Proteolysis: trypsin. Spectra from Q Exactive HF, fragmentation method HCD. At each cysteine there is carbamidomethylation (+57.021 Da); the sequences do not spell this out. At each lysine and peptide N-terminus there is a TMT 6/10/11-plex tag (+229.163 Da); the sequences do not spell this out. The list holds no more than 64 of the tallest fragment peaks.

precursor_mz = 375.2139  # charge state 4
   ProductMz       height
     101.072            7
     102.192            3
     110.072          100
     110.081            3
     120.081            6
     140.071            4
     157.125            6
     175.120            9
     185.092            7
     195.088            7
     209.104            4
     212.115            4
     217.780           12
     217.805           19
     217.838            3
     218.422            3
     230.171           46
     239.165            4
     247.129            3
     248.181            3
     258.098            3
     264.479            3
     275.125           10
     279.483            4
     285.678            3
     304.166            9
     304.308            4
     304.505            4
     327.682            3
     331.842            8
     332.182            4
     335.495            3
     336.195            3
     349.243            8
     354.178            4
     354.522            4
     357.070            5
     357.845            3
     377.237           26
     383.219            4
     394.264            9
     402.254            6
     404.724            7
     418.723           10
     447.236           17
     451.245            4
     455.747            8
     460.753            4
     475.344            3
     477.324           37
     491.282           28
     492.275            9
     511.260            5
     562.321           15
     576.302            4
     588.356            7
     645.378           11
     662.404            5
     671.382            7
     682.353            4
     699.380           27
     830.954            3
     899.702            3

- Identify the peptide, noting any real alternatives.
  FNAHHGQTK
P(correct): 99%

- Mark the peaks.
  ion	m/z
y2+	477.324
y2++	239.165
y4+	662.404
b1+	377.237
b2+	491.282
b3+	562.321
b4+	699.380
b5++	418.723
b5+++	279.483
b6++	447.236
b7++	511.260
y3-NH3+	588.356
y4-NH3+	645.378
b4-NH3+	682.353
a1+	349.243
a4+	671.382
int(HG)	195.088
int(AH)	209.104
int(HH-CO)	247.129
int(HH)	275.125
immonium Q	101.072
immonium H	110.072
immonium F	120.081
cleaved tag	230.171

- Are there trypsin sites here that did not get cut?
  Count: 0.

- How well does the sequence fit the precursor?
  The error is +0.7 ppm relative to the theoretical m/z of 375.2136.

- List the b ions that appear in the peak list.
  b1, b2, b3, b4, b5, b6 and b7.

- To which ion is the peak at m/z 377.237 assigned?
  m/z 377.237 is labelled b1+, which refers to the first residue (F), charge 1+.